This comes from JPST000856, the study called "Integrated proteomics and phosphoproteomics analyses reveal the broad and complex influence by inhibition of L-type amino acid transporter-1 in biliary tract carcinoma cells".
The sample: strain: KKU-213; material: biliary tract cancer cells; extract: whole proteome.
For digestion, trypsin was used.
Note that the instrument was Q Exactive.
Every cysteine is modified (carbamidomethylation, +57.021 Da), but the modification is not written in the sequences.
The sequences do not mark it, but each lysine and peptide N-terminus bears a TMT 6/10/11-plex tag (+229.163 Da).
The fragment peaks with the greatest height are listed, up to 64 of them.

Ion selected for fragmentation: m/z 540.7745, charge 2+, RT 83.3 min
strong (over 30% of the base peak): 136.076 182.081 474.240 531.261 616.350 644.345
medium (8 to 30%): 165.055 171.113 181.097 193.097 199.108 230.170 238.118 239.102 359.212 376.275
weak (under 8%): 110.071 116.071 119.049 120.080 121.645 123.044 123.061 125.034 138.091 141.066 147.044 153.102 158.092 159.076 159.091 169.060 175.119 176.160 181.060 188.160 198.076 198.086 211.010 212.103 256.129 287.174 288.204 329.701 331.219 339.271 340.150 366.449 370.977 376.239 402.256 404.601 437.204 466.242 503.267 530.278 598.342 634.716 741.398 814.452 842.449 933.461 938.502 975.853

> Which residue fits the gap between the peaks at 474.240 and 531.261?
They sit 57.021 apart, and that matches glycine (G) (residue mass 57.021).

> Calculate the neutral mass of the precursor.
It is 1079.534 Da, since (m/z − 1.00728) × 2 gives that value.

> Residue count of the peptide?
8 amino acid residues.

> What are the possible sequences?
EDGLPTGY
Confidence: confident, 99%

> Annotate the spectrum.
136.076: Y immonium
141.066: internal TG-H2O
159.076: internal TG
171.113: internal GL
181.097: internal PT-H2O
182.081: y1+
199.108: internal PT
230.170: intact tag
238.118: internal PTG-H2O
239.102: y2+
256.129: internal PTG
331.219: a1+
340.150: y3+
359.212: b1+
437.204: y4+
474.240: b2+
503.267: a3+
531.261: b3+
616.350: a4+
644.345: b4+
741.398: b5+
814.452: a6+
842.449: b6+

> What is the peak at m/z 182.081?
The peak at m/z 182.081 belongs to y1+, i.e. the last residue (Y), charge 1+.

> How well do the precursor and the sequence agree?
With a calculated m/z of 540.7742, the error comes to +0.6 ppm.

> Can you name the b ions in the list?
b1, b2, b3, b4, b5 and b6.